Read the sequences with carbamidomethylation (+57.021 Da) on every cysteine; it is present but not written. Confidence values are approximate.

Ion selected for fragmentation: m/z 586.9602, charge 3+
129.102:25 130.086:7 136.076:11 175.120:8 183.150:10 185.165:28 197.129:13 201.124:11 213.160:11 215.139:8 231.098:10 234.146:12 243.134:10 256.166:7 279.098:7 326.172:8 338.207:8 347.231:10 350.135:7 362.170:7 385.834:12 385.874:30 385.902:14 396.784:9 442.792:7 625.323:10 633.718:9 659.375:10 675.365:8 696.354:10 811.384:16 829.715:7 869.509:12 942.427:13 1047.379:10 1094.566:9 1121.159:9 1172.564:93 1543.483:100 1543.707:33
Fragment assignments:
185.165 → a2
129.102 → y1-H2O
811.384 → y7
942.427 → y8
234.146 → y2
213.160 → b2
136.076 → imm. Y
625.323 → y5
696.354 → y6
347.231 → y3
675.365 → b6
130.086 → y1-NH3
350.135 → internal DAY
362.170 → internal VFD
Interpretation: LVFDVTAAMDAYDLSK (0.99)
PTMs: none
Chemical formula: C79H123N17O26S
Theoretical neutral mass: 1757.8546 Da
Mass error: +2.4 ppm
Explained intensity: 27%
Measured neutral mass: 1757.859 Da

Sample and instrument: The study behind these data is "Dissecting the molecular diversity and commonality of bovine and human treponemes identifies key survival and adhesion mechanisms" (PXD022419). Experimental condition: organism: Treponema phagedenis; material: cell pellet. The digesting enzyme was trypsin. Spectrometer: Q Exactive.